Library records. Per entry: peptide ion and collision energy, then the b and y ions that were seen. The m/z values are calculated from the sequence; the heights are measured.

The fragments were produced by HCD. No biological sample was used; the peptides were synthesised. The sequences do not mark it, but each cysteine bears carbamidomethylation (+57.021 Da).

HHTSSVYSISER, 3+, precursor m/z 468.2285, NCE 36
175.119 36 y_1
232.106 1 b_4^2+
275.125 62 b_2
304.162 5 y_2
376.173 7 b_3
391.194 57 y_3
463.205 5 b_4
504.278 37 y_4
550.237 21 b_5
591.310 100 y_5
649.305 18 b_6
754.373 46 y_6

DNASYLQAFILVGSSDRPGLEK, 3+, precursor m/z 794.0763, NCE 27
147.113 13 y_1
230.077 88 b_2
276.155 7 y_2
301.114 38 b_3
388.146 12 b_4
523.267 6 y_10^2+
543.314 10 y_5
572.801 5 y_11^2+
629.344 13 y_12^2+
685.886 14 y_13^2+
699.415 13 y_6
759.420 27 y_14^2+
794.938 63 y_15^2+
858.968 68 y_16^2+
901.474 12 y_8
915.510 86 y_17^2+
919.458 5 b_17^2+
988.506 16 y_9
997.041 67 y_18^2+
1040.557 100 y_19^2+
1045.527 68 y_10
1076.076 55 y_20^2+
1144.596 27 y_11
1257.680 27 y_12
1370.764 14 y_13
1517.832 7 y_14

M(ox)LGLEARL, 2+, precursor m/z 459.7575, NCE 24
132.102 2 y_1
261.127 32 b_2
288.203 2 y_2
318.148 10 b_3
359.240 16 y_3
394.210 5 b_7^2+
431.232 5 b_4
488.283 22 y_4
560.275 2 b_5
601.367 14 y_5
658.388 100 y_6
771.472 10 y_7

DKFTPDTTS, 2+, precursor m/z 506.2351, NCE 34
106.050 74 y_1
207.098 73 y_2
244.129 39 b_2
308.145 9 y_3
352.666 5 b_6^2+
391.198 29 b_3
403.190 7 b_7^2+
423.172 2 y_4
492.245 100 b_4
520.225 71 y_5
589.298 5 b_5
621.273 5 y_6
704.325 34 b_6
805.373 20 b_7
906.420 6 b_8

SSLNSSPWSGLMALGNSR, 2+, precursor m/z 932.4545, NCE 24
288.155 6 b_3
402.198 6 b_4
433.215 28 y_4
546.299 13 y_5
576.262 10 b_6
617.337 11 y_6
644.827 23 y_12^2+
748.377 12 y_7
861.461 7 y_8
918.483 20 y_9
1005.515 23 y_10
1191.594 8 y_11
1247.573 6 b_12
1288.647 100 y_12
1375.679 11 y_13
1462.711 8 y_14
1576.754 5 y_15

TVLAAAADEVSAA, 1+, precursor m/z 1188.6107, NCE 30
201.123 28 b_2
314.207 60 b_3
385.245 76 b_4
456.282 100 b_5
527.319 88 b_6
598.356 42 b_7
713.383 73 b_8
842.425 51 b_9

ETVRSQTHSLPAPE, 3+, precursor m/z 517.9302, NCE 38
148.060 7 y_1
231.098 1 b_2
245.113 100 y_2
470.236 30 b_8^2+
486.267 1 b_4
513.752 76 b_9^2+
570.294 20 b_10^2+
618.820 11 b_11^2+
654.339 6 b_12^2+
701.358 4 b_6
802.405 14 b_7
939.464 4 b_8
1026.496 2 b_9
1139.580 3 b_10

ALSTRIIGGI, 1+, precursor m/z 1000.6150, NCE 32
185.128 19 b_2
272.160 24 b_3
529.309 100 b_5
628.414 14 y_6
642.393 29 b_6
729.462 14 y_7
755.477 14 b_7
812.499 14 b_8
869.520 38 b_9

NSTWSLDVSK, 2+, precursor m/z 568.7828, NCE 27
147.113 5 y_1
202.082 50 b_2
234.145 15 y_2
303.130 11 b_3
333.213 10 y_3
417.721 9 y_7^2+
448.240 13 y_4
468.245 9 y_8^2+
489.209 1 b_4
511.761 2 y_9^2+
561.324 15 y_5
648.356 78 y_6
834.436 100 y_7
935.483 64 y_8
1022.515 7 y_9

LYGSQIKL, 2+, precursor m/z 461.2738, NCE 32
132.102 14 y_1
260.197 57 y_2
277.155 15 b_2
334.176 3 b_3
373.281 16 y_3
501.340 4 y_4
549.267 14 b_5
588.372 9 y_5
645.393 100 y_6
790.446 4 b_7
808.456 61 y_7

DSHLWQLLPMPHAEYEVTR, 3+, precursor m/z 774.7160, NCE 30
175.119 8 y_1
276.167 2 y_2
334.174 2 y_5^2+
340.125 78 b_3
375.235 5 y_3
384.177 7 b_6^2+
440.719 9 b_7^2+
453.209 52 b_4
497.261 6 b_8^2+
502.743 26 y_8^2+
504.278 2 y_4
545.788 2 b_9^2+
551.270 100 y_9^2+
611.308 3 b_10^2+
616.790 5 y_10^2+
639.289 18 b_5
665.316 49 y_11^2+
667.341 15 y_5
721.858 22 y_12^2+
767.347 32 b_6
778.401 9 y_13^2+
796.384 20 y_6
842.430 8 y_14^2+
867.421 53 y_7
880.431 43 b_7
935.469 21 y_15^2+
992.011 6 y_16^2+
993.515 31 b_8
1004.480 17 y_8
1060.541 2 y_17^2+
1101.532 71 y_9
1221.609 6 b_10
1232.573 7 y_10
1329.626 73 y_11
1442.710 7 y_12
1555.794 3 y_13

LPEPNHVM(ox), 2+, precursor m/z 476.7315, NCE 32
166.053 14 y_1
211.144 12 b_2
265.122 9 y_2
307.142 6 y_5^2+
340.187 4 b_3
344.674 2 b_6^2+
402.181 16 y_3
420.189 53 y_7^2+
516.224 5 y_4
613.276 100 y_5
688.341 5 b_6
742.319 17 y_6
787.410 1 b_7
839.372 17 y_7

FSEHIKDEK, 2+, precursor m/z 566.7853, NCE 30
147.113 43 y_1
235.108 16 b_2
276.155 100 y_2
385.214 22 y_6^2+
391.182 20 y_3
429.211 3 b_7^2+
449.735 16 y_7^2+
493.251 69 y_8^2+
501.209 41 b_4
519.277 35 y_4
614.293 40 b_5
632.361 35 y_5
742.388 9 b_6
769.420 36 y_6
857.415 90 b_7
898.463 18 y_7
985.495 23 y_8
986.458 32 b_8

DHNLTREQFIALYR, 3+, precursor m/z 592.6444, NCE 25
175.119 4 y_1
253.093 48 b_2
338.182 1 y_2
367.136 9 b_3
369.188 2 b_6^2+
433.709 1 b_7^2+
451.266 3 y_3
480.220 4 b_4
497.739 9 b_8^2+
522.303 14 y_4
571.273 14 b_9^2+
598.333 5 y_9^2+
627.815 5 b_10^2+
635.388 6 y_5
648.857 18 y_10^2+
663.333 4 b_11^2+
705.399 25 y_11^2+
719.875 1 b_12^2+
762.420 100 y_12^2+
782.456 4 y_6